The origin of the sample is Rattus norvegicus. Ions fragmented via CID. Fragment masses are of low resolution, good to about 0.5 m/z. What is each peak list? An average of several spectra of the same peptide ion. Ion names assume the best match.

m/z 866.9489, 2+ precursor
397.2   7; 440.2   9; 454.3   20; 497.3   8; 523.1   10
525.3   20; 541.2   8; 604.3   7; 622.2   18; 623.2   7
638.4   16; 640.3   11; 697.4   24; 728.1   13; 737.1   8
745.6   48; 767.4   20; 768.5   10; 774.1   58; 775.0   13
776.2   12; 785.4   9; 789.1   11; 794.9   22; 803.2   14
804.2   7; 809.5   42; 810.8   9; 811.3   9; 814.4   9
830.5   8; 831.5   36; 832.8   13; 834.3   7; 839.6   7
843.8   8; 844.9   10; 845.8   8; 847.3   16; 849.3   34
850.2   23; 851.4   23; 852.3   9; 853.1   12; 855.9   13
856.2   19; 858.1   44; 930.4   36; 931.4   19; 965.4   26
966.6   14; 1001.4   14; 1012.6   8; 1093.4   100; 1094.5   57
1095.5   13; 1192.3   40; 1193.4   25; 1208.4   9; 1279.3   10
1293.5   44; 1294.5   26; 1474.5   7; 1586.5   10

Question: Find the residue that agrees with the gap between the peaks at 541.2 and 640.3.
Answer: The interval measures 99.1 and matches valine (V), residue mass 99.1.

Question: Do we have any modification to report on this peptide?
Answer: None.

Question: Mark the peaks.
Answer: y9+ (1093.4), y14++ (774.1), y9+ M+1 (1094.5), y13++ (745.6), y11+ (1293.5), prec-H2O++ (858.1), y15++ (809.5), y10+ (1192.3), y8+ (930.4), y11+ M+1 (1294.5), y10+ M+1 (1193.4), y7+ (767.4), y5+ (525.3), y4+ (454.3), y8+ M+1 (931.4), b7-H2O+ (622.2), y6+ (638.4), b8+ (803.2), b7+ (640.3), b6-H2O+ (523.1), y7+ M+1 (768.5), b15+ (1586.5), b5+ (440.2), b11+ (1208.4), b8-H2O+ (785.4), b6+ (541.2), b8+ M+1 (804.2), y3+ (397.2), b7-H2O+ M+1 (623.2)

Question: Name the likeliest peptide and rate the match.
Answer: DAGPVTVYYEIAGHLK
Assignment confidence: almost certain, 99%

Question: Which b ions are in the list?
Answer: b5, b6, b7, b8, b11 and b15.

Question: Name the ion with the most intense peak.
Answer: The signal at m/z 1093.4 is annotated y9+: the last 9 residues (YYEIAGHLK), charge 1+.

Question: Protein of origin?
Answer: Nuclear pore membrane glycoprotein 210 (Nup210, P11654), residues 1529 to 1544.